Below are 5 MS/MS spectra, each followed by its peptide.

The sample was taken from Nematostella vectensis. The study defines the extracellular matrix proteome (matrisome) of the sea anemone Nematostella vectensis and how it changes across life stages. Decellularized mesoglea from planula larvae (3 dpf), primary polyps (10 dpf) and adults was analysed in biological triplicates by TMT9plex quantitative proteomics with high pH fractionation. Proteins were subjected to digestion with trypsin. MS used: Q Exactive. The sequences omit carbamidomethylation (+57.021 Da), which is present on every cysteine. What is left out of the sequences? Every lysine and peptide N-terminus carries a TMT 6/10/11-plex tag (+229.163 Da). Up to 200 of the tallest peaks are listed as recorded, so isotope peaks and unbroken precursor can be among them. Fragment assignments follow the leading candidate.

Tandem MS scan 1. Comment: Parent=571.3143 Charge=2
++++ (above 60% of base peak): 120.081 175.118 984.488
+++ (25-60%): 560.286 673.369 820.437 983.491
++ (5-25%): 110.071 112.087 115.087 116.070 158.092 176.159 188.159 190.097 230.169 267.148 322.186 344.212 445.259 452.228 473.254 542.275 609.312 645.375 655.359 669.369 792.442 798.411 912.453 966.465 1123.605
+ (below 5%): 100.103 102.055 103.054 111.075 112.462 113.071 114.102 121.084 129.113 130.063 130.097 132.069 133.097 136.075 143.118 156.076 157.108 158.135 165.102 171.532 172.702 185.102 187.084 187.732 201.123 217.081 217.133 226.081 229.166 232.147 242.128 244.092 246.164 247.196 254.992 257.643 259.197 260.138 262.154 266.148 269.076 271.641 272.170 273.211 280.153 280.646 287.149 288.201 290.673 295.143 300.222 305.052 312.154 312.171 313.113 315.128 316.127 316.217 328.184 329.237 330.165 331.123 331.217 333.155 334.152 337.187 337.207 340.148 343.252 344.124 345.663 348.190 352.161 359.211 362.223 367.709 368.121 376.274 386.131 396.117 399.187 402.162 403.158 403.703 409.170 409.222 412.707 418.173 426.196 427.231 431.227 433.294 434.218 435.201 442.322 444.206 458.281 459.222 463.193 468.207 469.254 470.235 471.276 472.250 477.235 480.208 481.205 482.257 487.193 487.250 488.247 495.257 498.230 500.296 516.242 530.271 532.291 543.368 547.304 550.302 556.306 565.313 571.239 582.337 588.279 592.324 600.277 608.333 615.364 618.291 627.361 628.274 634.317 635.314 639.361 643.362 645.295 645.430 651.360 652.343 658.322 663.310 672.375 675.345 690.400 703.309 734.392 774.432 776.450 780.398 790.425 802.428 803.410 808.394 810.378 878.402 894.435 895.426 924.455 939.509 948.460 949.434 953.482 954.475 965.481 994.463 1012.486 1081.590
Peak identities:
  175.118 y1 +R
  322.186 y2 +F
  469.254 y3 +F
  582.337 y4 +L
  669.369 y5 +S
  798.411 y6 +E
  344.212 b1 +N
  473.254 b2 +E
  560.286 b3 +S
  673.369 b4 +L
  820.437 b5 +F
  157.108 y1-H2O
  158.092 y1-NH3
  452.228 y3-NH3
  565.313 y4-NH3
  651.360 y5-H2O
  652.343 y5-NH3
  780.398 y6-H2O
  542.275 b3-H2O
  655.359 b4-H2O
  802.428 b5-H2O
  803.410 b5-NH3
  316.217 a1
  445.259 a2
  532.291 a3
  645.375 a4
  792.442 a5
  201.123 int(SL)
  217.081 int(ES)
  267.148 int(FF-CO)
  295.143 int(FF)
  312.154 int(ESL-H2O)
  330.165 int(ESL)
  348.190 int(SLF)
  477.235 int(ESLF)
  495.257 int(SLFF)
  102.055 immonium E
  112.087 immonium R-NH3
  120.081 immonium F
  129.113 immonium R
  230.169 cleaved tag
  121.084 immonium F iso1
Peptide call: NESLFFR
Reliability: 0.99

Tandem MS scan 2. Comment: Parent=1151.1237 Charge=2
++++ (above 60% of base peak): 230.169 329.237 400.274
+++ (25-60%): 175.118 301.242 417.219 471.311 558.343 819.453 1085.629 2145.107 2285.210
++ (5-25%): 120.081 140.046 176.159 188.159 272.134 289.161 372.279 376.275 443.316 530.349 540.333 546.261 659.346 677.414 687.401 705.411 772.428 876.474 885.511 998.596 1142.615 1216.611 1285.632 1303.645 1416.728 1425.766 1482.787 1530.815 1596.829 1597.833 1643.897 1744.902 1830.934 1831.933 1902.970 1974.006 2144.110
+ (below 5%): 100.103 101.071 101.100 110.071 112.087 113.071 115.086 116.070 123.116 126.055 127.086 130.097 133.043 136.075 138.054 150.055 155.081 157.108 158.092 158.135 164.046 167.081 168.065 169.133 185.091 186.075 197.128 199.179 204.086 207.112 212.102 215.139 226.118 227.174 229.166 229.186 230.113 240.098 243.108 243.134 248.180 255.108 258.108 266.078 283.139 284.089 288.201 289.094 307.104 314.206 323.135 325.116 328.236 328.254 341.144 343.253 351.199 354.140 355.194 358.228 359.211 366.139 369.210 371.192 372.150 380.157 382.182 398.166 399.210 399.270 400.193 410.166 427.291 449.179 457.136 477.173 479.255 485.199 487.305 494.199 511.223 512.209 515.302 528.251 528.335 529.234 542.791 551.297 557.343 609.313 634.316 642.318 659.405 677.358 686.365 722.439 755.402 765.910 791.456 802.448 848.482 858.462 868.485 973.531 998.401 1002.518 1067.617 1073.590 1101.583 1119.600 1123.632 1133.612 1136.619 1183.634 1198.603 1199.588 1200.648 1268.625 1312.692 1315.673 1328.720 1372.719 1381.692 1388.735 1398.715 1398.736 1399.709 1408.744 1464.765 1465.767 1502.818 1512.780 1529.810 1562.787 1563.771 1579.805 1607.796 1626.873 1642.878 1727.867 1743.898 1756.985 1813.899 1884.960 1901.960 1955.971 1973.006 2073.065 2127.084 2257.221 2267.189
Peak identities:
  175.118 y1 +R
  289.161 y2 +N
  417.219 y3 +Q
  546.261 y4 +E
  659.346 y5 +I
  772.428 y6 +L
  885.511 y7 +L
  998.596 y8 +L
  1085.629 y9 +S
  1200.648 y10 +D
  1328.720 y11 +Q
  1425.766 y12 +P
  1482.787 y13 +G
  1596.829 y14 +N
  1743.898 y15 +F
  1830.934 y16 +S
  1901.960 y17 +A
  1973.006 y18 +A
  329.237 b1 +V
  400.274 b2 +A
  471.311 b3 +A
  558.343 b4 +S
  705.411 b5 +F
  819.453 b6 +N
  876.474 b7 +G
  973.531 b8 +P
  1101.583 b9 +Q
  1216.611 b10 +D
  1303.645 b11 +S
  1416.728 b12 +L
  1529.810 b13 +L
  157.108 y1-H2O
  158.092 y1-NH3
  272.134 y2-NH3
  399.210 y3-H2O
  400.193 y3-NH3
  528.251 y4-H2O
  529.234 y4-NH3
  642.318 y5-NH3
  755.402 y6-NH3
  868.485 y7-NH3
  1067.617 y9-H2O
  1183.634 y10-NH3
  1408.744 y12-NH3
  1464.765 y13-H2O
  1465.767 y13-NH3
  1579.805 y14-NH3
  1813.899 y16-NH3
  1955.971 y18-NH3
  540.333 b4-H2O
  687.401 b5-H2O
  858.462 b7-H2O
  1198.603 b10-H2O
  1199.588 b10-NH3
  1285.632 b11-H2O
  1398.715 b12-H2O
  1399.709 b12-NH3
  1512.780 b13-NH3
  301.242 a1
  372.279 a2
  443.316 a3
  530.349 a4
  677.414 a5
  791.456 a6
  848.482 a7
  1073.590 a9
  1388.735 a12
  1142.615 prec-NH3++
  127.086 int(GP-CO)
  155.081 int(GP)
  199.179 int(LL-CO)
  212.102 int(AAS-H2O)
  215.139 int(IE-CO)
  226.118 int(PQ)
  227.174 int(LL)
  230.113 int(AAS)
  240.098 int(EQ-H2O)
  243.108 int(QN)
  243.134 int(IE)
  258.108 int(EQ)
  283.139 int(GPQ)
  314.206 int(SLL)
  341.144 int(PQD)
  354.140 int(EQN-H2O)
  371.192 int(IEQ)
  372.150 int(EQN)
  398.166 int(GPQD)
  427.291 int(SLLL)
  101.071 immonium Q
  112.087 immonium R-NH3
  120.081 immonium F
  230.169 cleaved tag
Peptide call: VAASFNGPQDSLLLIEQNR
Reliability: 0.99

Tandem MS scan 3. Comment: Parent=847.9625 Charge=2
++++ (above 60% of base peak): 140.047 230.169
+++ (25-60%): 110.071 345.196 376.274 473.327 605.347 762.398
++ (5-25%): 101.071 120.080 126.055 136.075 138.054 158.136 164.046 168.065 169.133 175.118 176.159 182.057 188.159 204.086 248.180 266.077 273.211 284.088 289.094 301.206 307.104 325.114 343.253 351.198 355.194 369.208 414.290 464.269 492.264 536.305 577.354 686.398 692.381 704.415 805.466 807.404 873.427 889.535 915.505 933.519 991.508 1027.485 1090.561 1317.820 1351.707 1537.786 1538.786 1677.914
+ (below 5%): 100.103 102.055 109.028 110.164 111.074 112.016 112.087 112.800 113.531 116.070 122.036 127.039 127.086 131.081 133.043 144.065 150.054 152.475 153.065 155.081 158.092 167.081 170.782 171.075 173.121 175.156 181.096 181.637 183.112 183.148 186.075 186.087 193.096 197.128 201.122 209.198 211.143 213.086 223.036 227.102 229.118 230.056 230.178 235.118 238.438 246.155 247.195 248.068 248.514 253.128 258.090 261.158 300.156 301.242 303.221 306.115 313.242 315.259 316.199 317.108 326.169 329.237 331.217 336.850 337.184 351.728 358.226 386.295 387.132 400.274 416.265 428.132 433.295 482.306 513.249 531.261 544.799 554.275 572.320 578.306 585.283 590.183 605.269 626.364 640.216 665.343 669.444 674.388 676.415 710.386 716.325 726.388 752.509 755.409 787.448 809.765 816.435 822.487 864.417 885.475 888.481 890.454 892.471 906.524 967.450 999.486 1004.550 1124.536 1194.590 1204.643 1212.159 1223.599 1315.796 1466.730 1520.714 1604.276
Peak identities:
  376.274 y1 +K
  536.305 y2 +C
  665.343 y3 +E
  762.398 y4 +P
  890.454 y5 +Q
  991.508 y6 +T
  345.196 b1 +D
  492.264 b2 +F
  605.347 b3 +L
  704.415 b4 +V
  805.466 b5 +T
  933.519 b6 +Q
  873.427 y5-NH3
  787.448 b5-H2O
  915.505 b6-H2O
  464.269 a2
  577.354 a3
  387.132 int(PEC)
  101.071 immonium Q
  102.055 immonium E
  120.080 immonium F
  133.043 immonium C(cam)
  230.169 cleaved tag
Peptide call: DFLVTQPECK
Reliability: 0.99

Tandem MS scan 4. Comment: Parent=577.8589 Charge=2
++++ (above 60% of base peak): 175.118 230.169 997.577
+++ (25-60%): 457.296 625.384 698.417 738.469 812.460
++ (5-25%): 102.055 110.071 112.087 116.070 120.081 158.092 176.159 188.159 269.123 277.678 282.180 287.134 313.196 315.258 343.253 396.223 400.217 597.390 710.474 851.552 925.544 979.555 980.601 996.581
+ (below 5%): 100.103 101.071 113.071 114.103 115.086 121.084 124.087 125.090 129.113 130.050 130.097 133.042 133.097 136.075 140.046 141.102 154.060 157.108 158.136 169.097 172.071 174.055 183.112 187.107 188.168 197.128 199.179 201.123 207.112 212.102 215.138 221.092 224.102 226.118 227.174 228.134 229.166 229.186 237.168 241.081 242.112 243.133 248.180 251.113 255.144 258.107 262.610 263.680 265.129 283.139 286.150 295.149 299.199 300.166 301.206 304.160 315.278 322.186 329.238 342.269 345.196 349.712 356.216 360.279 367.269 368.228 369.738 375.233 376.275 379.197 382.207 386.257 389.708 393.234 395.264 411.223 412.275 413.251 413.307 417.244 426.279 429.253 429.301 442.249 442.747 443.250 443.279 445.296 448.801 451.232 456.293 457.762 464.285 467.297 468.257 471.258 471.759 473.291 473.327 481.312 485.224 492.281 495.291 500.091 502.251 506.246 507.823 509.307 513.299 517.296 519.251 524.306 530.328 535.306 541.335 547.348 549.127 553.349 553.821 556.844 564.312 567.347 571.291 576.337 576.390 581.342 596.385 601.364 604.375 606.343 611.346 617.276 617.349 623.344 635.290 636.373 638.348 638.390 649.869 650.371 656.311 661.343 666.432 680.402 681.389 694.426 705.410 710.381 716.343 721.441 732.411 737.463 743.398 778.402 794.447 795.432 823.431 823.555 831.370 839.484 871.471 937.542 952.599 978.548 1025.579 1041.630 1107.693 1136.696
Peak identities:
  175.118 y1 +R
  304.160 y2 +E
  417.244 y3 +L
  530.328 y4 +L
  601.364 y5 +A
  698.417 y6 +P
  349.712 y6++
  812.460 y7 +N
  343.253 b1 +I
  457.296 b2 +N
  625.384 b4 +PA
  738.469 b5 +L
  851.552 b6 +L
  980.601 b7 +E
  157.108 y1-H2O
  158.092 y1-NH3
  286.150 y2-H2O
  287.134 y2-NH3
  400.217 y3-NH3
  513.299 y4-NH3
  680.402 y6-H2O
  681.389 y6-NH3
  794.447 y7-H2O
  795.432 y7-NH3
  721.441 b5-NH3
  315.258 a1
  429.301 a2
  597.390 a4
  710.474 a5
  823.555 a6
  952.599 a7
  141.102 int(PA-CO)
  169.097 int(PA)
  199.179 int(LL-CO)
  212.102 int(NP)
  215.138 int(LE-CO)
  227.174 int(LL)
  243.133 int(LE)
  282.180 int(PAL)
  283.139 int(NPA)
  356.216 int(LLE)
  395.264 int(PALL)
  396.223 int(NPAL)
  524.306 int(PALLE)
  102.055 immonium E
  112.087 immonium R-NH3
  129.113 immonium R
  230.169 cleaved tag
Peptide call: INPALLER
Reliability: 0.99

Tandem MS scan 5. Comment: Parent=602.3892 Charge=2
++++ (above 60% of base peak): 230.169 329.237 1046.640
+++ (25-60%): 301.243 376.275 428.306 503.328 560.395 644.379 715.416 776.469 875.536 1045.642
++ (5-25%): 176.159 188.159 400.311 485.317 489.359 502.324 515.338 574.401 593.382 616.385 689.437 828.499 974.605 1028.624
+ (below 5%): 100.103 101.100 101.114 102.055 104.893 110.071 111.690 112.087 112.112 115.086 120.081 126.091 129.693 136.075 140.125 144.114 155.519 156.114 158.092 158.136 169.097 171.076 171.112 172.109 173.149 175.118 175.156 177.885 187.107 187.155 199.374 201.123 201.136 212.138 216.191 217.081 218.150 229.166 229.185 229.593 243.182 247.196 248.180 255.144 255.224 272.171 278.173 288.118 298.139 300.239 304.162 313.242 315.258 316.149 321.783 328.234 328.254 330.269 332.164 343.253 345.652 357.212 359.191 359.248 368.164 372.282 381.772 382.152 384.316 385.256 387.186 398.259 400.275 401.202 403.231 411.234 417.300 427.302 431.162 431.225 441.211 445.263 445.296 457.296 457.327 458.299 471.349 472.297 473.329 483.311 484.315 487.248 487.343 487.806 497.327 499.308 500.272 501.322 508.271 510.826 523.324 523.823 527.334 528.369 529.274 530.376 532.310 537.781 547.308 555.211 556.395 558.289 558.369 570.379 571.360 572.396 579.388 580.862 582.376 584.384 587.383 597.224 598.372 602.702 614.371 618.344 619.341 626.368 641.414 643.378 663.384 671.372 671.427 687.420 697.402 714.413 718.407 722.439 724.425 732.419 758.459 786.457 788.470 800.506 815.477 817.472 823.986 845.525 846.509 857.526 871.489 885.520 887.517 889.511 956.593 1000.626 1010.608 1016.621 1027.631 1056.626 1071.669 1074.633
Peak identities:
  376.275 y1 +K
  489.359 y2 +L
  560.395 y3 +A
  689.437 y4 +E
  776.469 y5 +S
  875.536 y6 +V
  329.237 b1 +V
  428.306 b2 +V
  515.338 b3 +S
  644.379 b4 +E
  715.416 b5 +A
  828.499 b6 +L
  359.248 y1-NH3
  471.349 y2-H2O
  671.427 y4-H2O
  758.459 y5-H2O
  857.526 y6-H2O
  497.327 b3-H2O
  626.368 b4-H2O
  697.402 b5-H2O
  301.243 a1
  400.311 a2
  487.343 a3
  616.385 a4
  687.420 a5
  800.506 a6
  593.382 prec-H2O++
  169.097 int(VS-H2O)
  187.107 int(VS)
  217.081 int(SE)
  288.118 int(SEA)
  298.139 int(VSE-H2O)
  316.149 int(VSE)
  387.186 int(VSEA)
  401.202 int(SEAL)
  102.055 immonium E
  230.169 cleaved tag
Peptide call: VVSEALK
Reliability: 0.99